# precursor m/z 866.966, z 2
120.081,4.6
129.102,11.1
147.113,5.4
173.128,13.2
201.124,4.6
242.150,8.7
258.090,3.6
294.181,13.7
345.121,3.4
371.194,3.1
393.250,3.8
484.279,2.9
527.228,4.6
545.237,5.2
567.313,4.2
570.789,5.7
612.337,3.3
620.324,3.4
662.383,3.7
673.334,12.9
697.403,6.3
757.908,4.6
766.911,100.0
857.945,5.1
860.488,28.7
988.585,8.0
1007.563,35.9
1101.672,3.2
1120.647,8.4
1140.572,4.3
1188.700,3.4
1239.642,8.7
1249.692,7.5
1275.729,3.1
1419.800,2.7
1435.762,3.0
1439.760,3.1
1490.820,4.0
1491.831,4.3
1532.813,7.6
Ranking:
1) SLPGCSSLKPGELAVFK	very high, 99%
Mods: none
Cleavages seen: 10 of 16
Protein match: L-fucose transporter (Amuc_1833, B2UN40)
Protein's organism: Akkermansia muciniphila
Observed mass: 1731.917 Da
Interpreted peaks: 147.113 y1, 294.181 y2, 393.250 y3, 860.488 y8, 988.585 y9, 1101.672 y10, 1188.700 y11, 1275.729 y12, 1435.762 y14, 1532.813 y15, 766.911 y15(2+), 201.124 b2, 545.237 b6, 1439.760 b15, 129.102 y1-H2O, 757.908 y15-H2O(2+), 527.228 b6-H2O, 173.128 a2, 258.090 int. PGC, 345.121 int. PGCS, 371.194 int. GELA, 567.313 int. PGELAV, 120.081 immonium F
Probable co-eluting peptide: LQAGLELPVNPAVASPR (2+), giving 242.150 b2, 612.337 b6, 697.403 y7, 1007.563 y10, 1120.647 y11, 1249.692 y12, 1419.800 y14

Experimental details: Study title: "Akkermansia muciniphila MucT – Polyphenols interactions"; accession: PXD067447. Sample species: Akkermansia muciniphila ATCC BAA-835. Recorded for this sample: strain: MucT (ATCC BAA-835); material: cells; medium: basal medium; treatment: vehicle control; time: 21 h. The digest was prepared with trypsin. Acquired on Orbitrap Exploris 480 with HCD.